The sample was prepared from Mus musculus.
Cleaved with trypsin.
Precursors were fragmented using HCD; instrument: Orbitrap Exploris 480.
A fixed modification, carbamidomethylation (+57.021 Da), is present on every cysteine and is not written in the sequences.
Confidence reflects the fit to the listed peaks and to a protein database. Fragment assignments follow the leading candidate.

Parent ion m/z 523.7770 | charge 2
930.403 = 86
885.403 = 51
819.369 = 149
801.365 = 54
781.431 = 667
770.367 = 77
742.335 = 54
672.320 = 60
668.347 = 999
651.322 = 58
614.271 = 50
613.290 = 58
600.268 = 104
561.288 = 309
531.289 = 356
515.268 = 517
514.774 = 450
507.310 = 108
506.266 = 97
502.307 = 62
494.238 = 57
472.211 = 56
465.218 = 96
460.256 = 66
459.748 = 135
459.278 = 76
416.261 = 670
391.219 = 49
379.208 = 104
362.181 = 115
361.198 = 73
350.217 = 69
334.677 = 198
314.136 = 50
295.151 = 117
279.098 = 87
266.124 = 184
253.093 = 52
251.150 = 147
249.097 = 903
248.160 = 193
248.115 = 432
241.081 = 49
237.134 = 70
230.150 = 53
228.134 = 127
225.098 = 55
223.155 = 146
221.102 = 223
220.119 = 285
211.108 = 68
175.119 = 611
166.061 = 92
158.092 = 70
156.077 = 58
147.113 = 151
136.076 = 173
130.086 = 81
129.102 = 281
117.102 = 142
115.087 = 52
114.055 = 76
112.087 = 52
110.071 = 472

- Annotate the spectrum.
  175.119 [y1 +R]; 416.261 [y4 +GAL]; 531.289 [y5 +D]; 668.347 [y6 +H]; 334.677 [y6²⁺]; 781.431 [y7 +I]; 391.219 [y7²⁺]; 459.748 [y8²⁺ +H]; 266.124 [b2 +QH]; 379.208 [b3 +I]; 158.092 [y1-NH3]; 651.322 [y6-NH3]; 248.115 [b2-H2O]; 249.097 [b2-NH3]; 361.198 [b3-H2O]; 362.181 [b3-NH3]; 613.290 [b5-H2O]; 614.271 [b5-NH3]; 514.774 [precursor-H2O²⁺]; 515.268 [precursor-NH3²⁺]; 223.155 [internal-HI-CO]; 225.098 [internal-HD-CO]; 251.150 [internal-HI]; 253.093 [internal-HD]; 110.071 [immonium H]; 112.087 [immonium R-NH3]

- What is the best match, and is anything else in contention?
  QHIHDGALR
Probability: 99%
Probable co-eluting peptide: YDAVQHCR (2+, m/z 524.74): 279.098 [b2]; 472.211 [y3]; 600.268 [y4]; 770.367 [y6]; 885.403 [y7]